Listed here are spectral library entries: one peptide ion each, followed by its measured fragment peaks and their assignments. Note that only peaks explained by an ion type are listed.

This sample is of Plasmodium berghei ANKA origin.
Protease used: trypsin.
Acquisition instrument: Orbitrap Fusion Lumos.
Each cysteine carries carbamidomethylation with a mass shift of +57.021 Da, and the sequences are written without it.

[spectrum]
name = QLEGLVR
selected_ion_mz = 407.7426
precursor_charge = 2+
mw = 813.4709
mass/charge  Abundance  ion
101.0710  138  a1+
102.0550  309  imm. E
158.0924  62  y1-NH3+
175.1193  407  y1+
187.0719  70  int. EG
214.1559  207  a2+
224.1404  156  b2-H2O+
225.1237  162  b2-NH3+
257.1614  86  y2-NH3+
274.1882  202  y2+
300.1565  81  int. LEG
353.1826  84  b3-H2O+
387.2721  93  y3+
398.7382  558  p-H2O++
444.2947  840  y4+
555.3287  180  y5-H2O+
573.3370  1000  y5+
686.4207  167  y6+
Estimated confidence: confident

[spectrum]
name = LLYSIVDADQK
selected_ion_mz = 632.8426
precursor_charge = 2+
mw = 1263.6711
mass/charge  Abundance  ion
129.1027  104  y1-H2O+
136.0759  472  imm. Y
199.1812  1000  a2+
227.1761  485  b2+
258.1456  153  y2-NH3+
390.2007  180  y3+
461.2389  248  y4+
576.2618  239  y5+
675.3337  519  y6+
788.4177  188  y7+
875.4492  580  y8+
1038.5116  849  y9+
Estimated confidence: confident

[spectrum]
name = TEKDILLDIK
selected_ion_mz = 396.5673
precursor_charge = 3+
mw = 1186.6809
mass/charge  Abundance  ion
129.1024  641  y1-H2O+
130.0864  304  y1-NH3+
147.1131  758  y1+
199.1809  88  int. IL-CO
201.1240  229  int. DI-CO
203.1033  165  a2+
227.1759  51  int. IL
229.1190  183  int. DI
231.0986  137  b2+
240.1349  123  int. EK-H2O
242.1872  117  y2-H2O+
244.1302  95  int. KD
258.1463  38  int. EK
260.1977  1000  y2+
341.1828  45  b3-H2O+
342.2038  229  int. DIL
355.1635  51  int. EKD-H2O
357.2148  212  y3-H2O+
359.1949  51  b3+
373.1741  63  int. EKD
375.2253  336  y3+
456.2112  189  b4-H2O+
470.2986  71  y4-H2O+
474.2214  517  b4+
486.2580  45  int. EKDI
488.3100  605  y4+
559.3106  111  a5+
569.2936  91  b5-H2O+
587.3062  436  b5+
601.3943  128  y5+
672.3989  35  a6+
700.3903  94  b6+
829.5059  46  y7+
Estimated confidence: confident